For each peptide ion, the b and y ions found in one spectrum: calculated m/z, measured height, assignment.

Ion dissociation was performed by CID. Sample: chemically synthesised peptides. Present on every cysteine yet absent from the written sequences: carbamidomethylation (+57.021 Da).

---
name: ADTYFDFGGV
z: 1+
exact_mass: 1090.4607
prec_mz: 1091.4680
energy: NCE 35
mz: [379.198, 494.225, 598.251, 641.293, 713.278, 804.356, 860.346, 905.404, 917.368, 974.389]
abundance: [4, 7, 19, 20, 29, 10, 100, 6, 55, 78]
ann: ["y(4)", "y(5)", "b(5)", "y(6)", "b(6)", "y(7)", "b(7)", "y(8)", "b(8)", "b(9)"]

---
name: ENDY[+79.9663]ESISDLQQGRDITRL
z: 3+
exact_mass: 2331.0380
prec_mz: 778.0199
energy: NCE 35
mz: [359.120, 387.235, 389.251, 415.746, 479.775, 502.335, 543.804, 600.346, 617.362, 657.860, 701.376, 731.192, 757.918, 801.434, 865.955, 987.470, 1044.984]
abundance: [1, 1, 2, 4, 8, 2, 7, 9, 1, 14, 100, 2, 20, 34, 23, 9, 14]
ann: ["b(3)", "y(6)++", "y(3)", "y(7)++", "y(8)++", "y(4)", "y(9)++", "y(10)++", "y(5)", "y(11)++", "y(12)++", "b(5)", "y(13)++", "y(14)++", "y(15)++", "y(16)++", "y(17)++"]

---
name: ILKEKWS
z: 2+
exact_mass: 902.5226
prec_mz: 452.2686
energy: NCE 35
mz: [227.175, 242.660, 275.137, 292.129, 339.184, 355.270, 395.727, 399.747, 420.224, 484.313, 549.267, 612.408, 677.362, 790.446, 798.487]
abundance: [19, 23, 13, 9, 40, 5, 49, 54, 12, 7, 21, 13, 100, 37, 3]
ann: ["b(2)", "b(4)++", "y(4)++", "y(2)", "y(5)++", "b(3)", "y(6)++", "b(6)++", "y(3)", "b(4)", "y(4)", "b(5)", "y(5)", "y(6)", "b(6)"]

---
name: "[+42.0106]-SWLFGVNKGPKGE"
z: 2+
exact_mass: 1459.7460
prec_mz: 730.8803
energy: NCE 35
mz: [316.129, 333.177, 365.198, 414.732, 429.213, 430.230, 443.243, 487.251, 516.269, 516.777, 564.795, 573.319, 576.282, 615.346, 628.843, 633.303, 657.354, 666.359, 828.457, 846.414, 885.479, 974.509, 1031.531, 1032.547, 1128.584, 1145.631, 1256.679, 1313.700]
abundance: [28, 4, 1, 7, 71, 20, 6, 44, 2, 18, 11, 26, 25, 27, 4, 39, 42, 41, 37, 3, 100, 11, 18, 81, 3, 11, 2, 3]
ann: ["b(2)", "y(3)", "y(7)++", "y(8)++", "b(3)", "y(4)", "y(9)++", "y(5)", "b(9)++", "y(10)++", "b(10)++", "y(11)++", "b(4)", "y(6)", "b(11)++", "b(5)", "b(12)++", "y(12)++", "y(8)", "b(7)", "y(9)", "b(8)", "b(9)", "y(10)", "b(10)", "y(11)", "b(11)", "b(12)"]

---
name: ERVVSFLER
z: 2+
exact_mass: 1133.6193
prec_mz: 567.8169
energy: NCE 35
mz: [175.119, 286.151, 304.162, 375.711, 385.219, 417.246, 480.761, 484.288, 503.296, 651.346, 718.388, 750.414, 831.472, 849.483, 960.515]
abundance: [7, 5, 1, 2, 2, 3, 1, 2, 100, 17, 6, 12, 14, 22, 20]
ann: ["y(1)", "b(2)", "y(2)", "y(6)++", "b(3)", "y(3)", "b(8)++", "b(4)", "y(8)++", "y(5)", "b(6)", "y(6)", "b(7)", "y(7)", "b(8)"]

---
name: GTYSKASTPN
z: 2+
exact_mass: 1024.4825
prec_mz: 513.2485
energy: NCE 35
mz: [159.076, 230.114, 304.656, 322.140, 331.161, 398.695, 409.172, 418.193, 434.214, 447.222, 484.738, 489.230, 537.267, 608.304, 617.325, 695.336, 704.357, 796.384, 867.421]
abundance: [2, 67, 2, 3, 65, 1, 10, 7, 43, 8, 3, 7, 7, 16, 16, 67, 21, 100, 29]
ann: ["b(2)", "y(2)", "b(6)++", "b(3)", "y(3)", "b(8)++", "b(4)", "y(4)", "y(8)++", "b(9)++", "y(9)++", "y(5)", "b(5)", "b(6)", "y(6)", "b(7)", "y(7)", "b(8)", "y(8)"]

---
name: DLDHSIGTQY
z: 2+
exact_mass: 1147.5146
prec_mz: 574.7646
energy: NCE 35
mz: [182.081, 229.118, 310.140, 411.187, 420.198, 468.209, 481.204, 484.228, 568.236, 581.293, 668.325, 681.320, 738.342, 805.384, 839.389, 920.411, 967.448]
abundance: [22, 4, 25, 26, 10, 27, 3, 100, 3, 1, 1, 62, 22, 1, 47, 11, 84]
ann: ["y(1)", "b(2)", "y(2)", "y(3)", "b(8)++", "y(4)", "b(4)", "b(9)++", "b(5)", "y(5)", "y(6)", "b(6)", "b(7)", "y(7)", "b(8)", "y(8)", "b(9)"]

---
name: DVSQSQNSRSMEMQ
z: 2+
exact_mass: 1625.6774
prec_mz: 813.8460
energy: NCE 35
mz: [278.117, 407.159, 430.193, 517.225, 538.200, 545.250, 599.253, 610.770, 625.232, 645.284, 663.282, 675.291, 706.798, 740.811, 756.333, 759.327, 781.333, 846.359, 868.365, 982.408, 1002.460, 1089.492, 1110.467, 1197.499, 1220.532, 1349.575, 1480.615]
abundance: [30, 8, 5, 5, 8, 2, 8, 2, 27, 8, 20, 48, 88, 100, 8, 12, 35, 5, 20, 25, 45, 12, 10, 30, 60, 85, 50]
ann: ["y(2)", "y(3)", "b(4)", "b(5)", "y(4)", "b(10)++", "y(10)++", "b(11)++", "y(5)", "b(6)", "y(11)++", "b(12)++", "y(12)++", "b(13)++", "y(13)++", "b(7)", "y(6)", "b(8)", "y(7)", "y(8)", "b(9)", "b(10)", "y(9)", "y(10)", "b(11)", "b(12)", "b(13)"]

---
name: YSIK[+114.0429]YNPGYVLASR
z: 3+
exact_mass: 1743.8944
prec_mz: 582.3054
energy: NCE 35
mz: [175.119, 223.640, 251.103, 262.151, 273.174, 303.666, 333.188, 354.706, 364.187, 383.216, 385.198, 431.743, 442.219, 446.272, 488.764, 490.745, 519.256, 545.341, 570.296, 600.788, 606.325, 650.322, 691.365, 706.864, 708.404, 742.383, 747.907, 765.425, 769.388, 785.899, 791.423, 862.478, 883.431, 976.521, 980.484, 1037.505, 1200.568]
abundance: [4, 4, 5, 12, 3, 1, 55, 6, 1, 1, 4, 43, 6, 100, 11, 7, 27, 79, 59, 40, 14, 39, 16, 35, 33, 33, 24, 13, 18, 6, 8, 11, 35, 2, 1, 5, 2]
ann: ["y(1)", "y(4)++", "b(2)", "y(2)", "y(5)++", "b(4)++", "y(3)", "y(6)++", "b(3)", "y(7)++", "b(5)++", "y(8)++", "b(6)++", "y(4)", "y(9)++", "b(7)++", "b(8)++", "y(5)", "y(10)++", "b(9)++", "b(4)", "b(10)++", "y(11)++", "b(11)++", "y(6)", "b(12)++", "y(12)++", "y(7)", "b(5)", "b(13)++", "y(13)++", "y(8)", "b(6)", "y(9)", "b(7)", "b(8)", "b(9)"]

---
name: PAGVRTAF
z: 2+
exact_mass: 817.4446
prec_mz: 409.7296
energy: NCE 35
mz: [166.086, 169.097, 226.119, 237.123, 241.148, 291.672, 297.174, 325.187, 327.190, 338.171, 361.203, 481.288, 494.272, 582.336, 593.341, 650.362, 653.373, 721.399]
abundance: [12, 23, 5, 3, 2, 3, 6, 5, 25, 1, 1, 3, 13, 2, 4, 100, 14, 40]
ann: ["y(1)", "b(2)", "b(3)", "y(2)", "b(5)++", "b(6)++", "y(5)++", "b(4)", "b(7)++", "y(3)", "y(7)++", "b(5)", "y(4)", "b(6)", "y(5)", "y(6)", "b(7)", "y(7)"]

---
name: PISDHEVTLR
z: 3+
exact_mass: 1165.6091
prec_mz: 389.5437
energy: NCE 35
mz: [175.119, 211.144, 275.635, 288.203, 340.156, 377.714, 413.203, 435.227, 478.743, 488.319, 535.285, 550.262, 617.362, 679.305]
abundance: [17, 9, 17, 4, 38, 23, 6, 3, 100, 26, 41, 7, 13, 1]
ann: ["y(1)", "b(2)", "b(5)++", "y(2)", "b(6)++", "y(6)++", "b(4)", "y(7)++", "y(8)++", "y(4)", "y(9)++", "b(5)", "y(5)", "b(6)"]

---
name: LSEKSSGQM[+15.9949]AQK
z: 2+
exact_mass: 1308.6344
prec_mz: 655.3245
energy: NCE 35
mz: [275.171, 330.166, 345.177, 346.208, 458.261, 482.724, 490.745, 493.244, 545.293, 555.266, 582.272, 598.782, 621.302, 632.325, 678.324, 689.346, 765.356, 817.405, 852.388, 964.440, 980.483, 1035.478, 1109.526, 1163.536]
abundance: [4, 4, 4, 8, 12, 4, 19, 15, 23, 38, 12, 35, 8, 15, 19, 8, 42, 15, 100, 8, 15, 12, 12, 15]
ann: ["y(2)", "b(3)", "b(7)++", "y(3)", "b(4)", "b(9)++", "y(9)++", "y(4)", "b(5)", "y(10)++", "b(11)++", "y(11)++", "y(5)", "b(6)", "y(6)", "b(7)", "y(7)", "b(8)", "y(8)", "b(9)", "y(9)", "b(10)", "y(10)", "b(11)"]

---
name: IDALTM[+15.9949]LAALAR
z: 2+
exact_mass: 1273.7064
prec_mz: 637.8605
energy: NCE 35
mz: [229.118, 246.156, 300.155, 359.240, 413.239, 430.277, 431.744, 488.286, 501.314, 514.287, 523.805, 581.318, 614.398, 661.323, 761.434, 774.407, 845.444, 862.482, 916.481, 975.566, 1029.565, 1046.603, 1100.602, 1161.630]
abundance: [14, 29, 28, 37, 12, 71, 14, 5, 44, 4, 26, 5, 27, 11, 37, 18, 33, 100, 29, 19, 32, 17, 18, 3]
ann: ["b(2)", "y(2)", "b(3)", "y(3)", "b(4)", "y(4)", "y(8)++", "y(9)++", "y(5)", "b(5)", "y(10)++", "y(11)++", "y(6)", "b(6)", "y(7)", "b(7)", "b(8)", "y(8)", "b(9)", "y(9)", "b(10)", "y(10)", "b(11)", "y(11)"]

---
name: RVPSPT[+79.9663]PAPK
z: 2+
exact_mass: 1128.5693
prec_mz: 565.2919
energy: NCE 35
mz: [244.166, 256.177, 315.203, 359.668, 389.181, 408.194, 412.255, 440.262, 443.713, 487.241, 492.239, 537.314, 593.269, 690.322, 718.328, 777.354, 874.407, 886.418, 973.475, 983.471]
abundance: [42, 8, 1, 2, 1, 2, 100, 11, 4, 1, 2, 11, 2, 5, 11, 2, 9, 37, 2, 2]
ann: ["y(2)", "b(2)", "y(3)", "b(6)++", "y(7)++", "b(7)++", "y(4)", "b(4)", "b(8)++", "y(9)++", "b(9)++", "b(5)", "y(5)", "y(6)", "b(6)", "y(7)", "y(8)", "b(8)", "y(9)", "b(9)"]